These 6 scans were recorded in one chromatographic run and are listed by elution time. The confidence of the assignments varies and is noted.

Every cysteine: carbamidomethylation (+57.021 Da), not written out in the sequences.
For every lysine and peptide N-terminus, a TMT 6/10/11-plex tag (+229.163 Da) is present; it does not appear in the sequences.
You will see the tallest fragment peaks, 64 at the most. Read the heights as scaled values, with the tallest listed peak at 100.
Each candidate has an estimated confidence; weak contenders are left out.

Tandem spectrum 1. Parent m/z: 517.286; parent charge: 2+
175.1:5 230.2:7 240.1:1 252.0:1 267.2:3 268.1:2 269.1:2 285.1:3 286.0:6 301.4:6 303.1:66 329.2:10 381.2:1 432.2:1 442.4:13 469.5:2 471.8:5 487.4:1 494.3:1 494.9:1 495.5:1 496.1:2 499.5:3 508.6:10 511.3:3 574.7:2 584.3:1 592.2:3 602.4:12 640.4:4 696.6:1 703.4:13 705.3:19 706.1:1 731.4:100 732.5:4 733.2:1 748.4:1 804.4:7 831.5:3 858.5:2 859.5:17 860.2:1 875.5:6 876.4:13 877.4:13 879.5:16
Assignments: y(1) +R = 175.1; b(6) = 859.5; a(6) = 831.5; y(5) or b(4) = 602.4; prec-H2O^2 = 508.6
Leading candidate: AMGLQER
Confidence in the match: long shot
Runners-up: none close

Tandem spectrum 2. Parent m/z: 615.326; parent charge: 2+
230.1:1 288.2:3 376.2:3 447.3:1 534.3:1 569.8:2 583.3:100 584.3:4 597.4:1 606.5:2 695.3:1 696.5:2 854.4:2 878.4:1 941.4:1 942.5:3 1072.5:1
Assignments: no ion series assigned
Leading candidate: not identified

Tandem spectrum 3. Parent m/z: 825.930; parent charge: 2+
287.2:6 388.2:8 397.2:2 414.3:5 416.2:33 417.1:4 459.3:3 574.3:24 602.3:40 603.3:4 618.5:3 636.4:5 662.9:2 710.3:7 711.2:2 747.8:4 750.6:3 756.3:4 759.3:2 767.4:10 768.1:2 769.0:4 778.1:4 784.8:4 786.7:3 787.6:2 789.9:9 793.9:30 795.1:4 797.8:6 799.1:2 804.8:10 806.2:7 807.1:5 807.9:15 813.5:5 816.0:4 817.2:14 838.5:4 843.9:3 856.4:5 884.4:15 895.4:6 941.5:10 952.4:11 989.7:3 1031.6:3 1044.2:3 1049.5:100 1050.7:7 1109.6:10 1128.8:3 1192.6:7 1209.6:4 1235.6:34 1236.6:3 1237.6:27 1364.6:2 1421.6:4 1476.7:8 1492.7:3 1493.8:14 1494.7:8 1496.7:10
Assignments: no ion series assigned
Leading candidate: no reliable match

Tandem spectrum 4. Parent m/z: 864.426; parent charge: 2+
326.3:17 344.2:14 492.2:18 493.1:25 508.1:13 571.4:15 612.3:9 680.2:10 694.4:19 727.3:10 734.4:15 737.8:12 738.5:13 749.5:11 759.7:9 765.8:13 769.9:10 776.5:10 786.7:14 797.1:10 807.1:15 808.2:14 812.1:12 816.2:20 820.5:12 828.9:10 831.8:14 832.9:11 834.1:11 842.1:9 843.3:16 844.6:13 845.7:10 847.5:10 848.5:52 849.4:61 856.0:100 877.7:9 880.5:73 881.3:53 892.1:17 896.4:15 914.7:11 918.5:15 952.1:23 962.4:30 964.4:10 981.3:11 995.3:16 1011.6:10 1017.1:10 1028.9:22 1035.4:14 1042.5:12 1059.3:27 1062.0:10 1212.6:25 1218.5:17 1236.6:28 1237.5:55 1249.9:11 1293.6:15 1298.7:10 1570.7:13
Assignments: y(4) = 492.2; y(6) +SD = 694.4; y(8) +GE = 880.5; y(9) +D = 995.3; y(11) +LE = 1237.5; b(1) +N = 344.2; b(5) = 848.5; b(9) = 1236.6; b(10) +G = 1293.6; b(9)-H2O = 1218.5; a(5) = 820.5; y(8) 13C = 881.3
Leading candidate: NFLEDGESDGFLR
Confidence in the match: likely
Runners-up: none close

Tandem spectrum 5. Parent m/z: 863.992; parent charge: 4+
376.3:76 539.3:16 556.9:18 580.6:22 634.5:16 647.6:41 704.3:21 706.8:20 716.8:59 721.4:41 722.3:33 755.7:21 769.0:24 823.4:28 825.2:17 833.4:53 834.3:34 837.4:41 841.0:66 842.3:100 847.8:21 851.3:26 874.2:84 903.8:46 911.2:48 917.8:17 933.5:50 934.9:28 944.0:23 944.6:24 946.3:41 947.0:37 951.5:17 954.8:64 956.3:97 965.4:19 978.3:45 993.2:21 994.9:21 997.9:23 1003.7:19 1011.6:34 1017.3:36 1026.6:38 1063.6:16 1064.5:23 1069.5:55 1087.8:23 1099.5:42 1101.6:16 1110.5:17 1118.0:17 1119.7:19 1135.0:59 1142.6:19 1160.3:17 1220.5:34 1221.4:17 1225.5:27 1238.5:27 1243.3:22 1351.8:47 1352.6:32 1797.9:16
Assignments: no ion series assigned
Leading candidate: unassigned

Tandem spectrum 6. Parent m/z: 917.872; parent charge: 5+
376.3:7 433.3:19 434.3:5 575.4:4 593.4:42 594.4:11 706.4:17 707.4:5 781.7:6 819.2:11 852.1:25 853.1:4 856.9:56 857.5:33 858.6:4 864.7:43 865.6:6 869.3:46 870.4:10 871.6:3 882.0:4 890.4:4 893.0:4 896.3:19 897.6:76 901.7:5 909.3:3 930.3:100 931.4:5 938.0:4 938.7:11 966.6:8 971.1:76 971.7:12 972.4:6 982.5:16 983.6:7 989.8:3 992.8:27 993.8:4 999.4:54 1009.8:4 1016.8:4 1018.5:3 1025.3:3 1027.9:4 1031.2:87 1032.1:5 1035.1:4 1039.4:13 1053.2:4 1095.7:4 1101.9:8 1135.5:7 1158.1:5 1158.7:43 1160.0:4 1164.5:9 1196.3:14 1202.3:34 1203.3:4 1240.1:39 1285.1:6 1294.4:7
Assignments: no ion series assigned
Leading candidate: no peptide assigned

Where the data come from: Organism of origin: Homo sapiens. Sample conditions: fraction: 18. Cleaved with trypsin. Run on Orbitrap Fusion Lumos, fragmented with CID. Expect fragment mass errors of up to 0.5 m/z.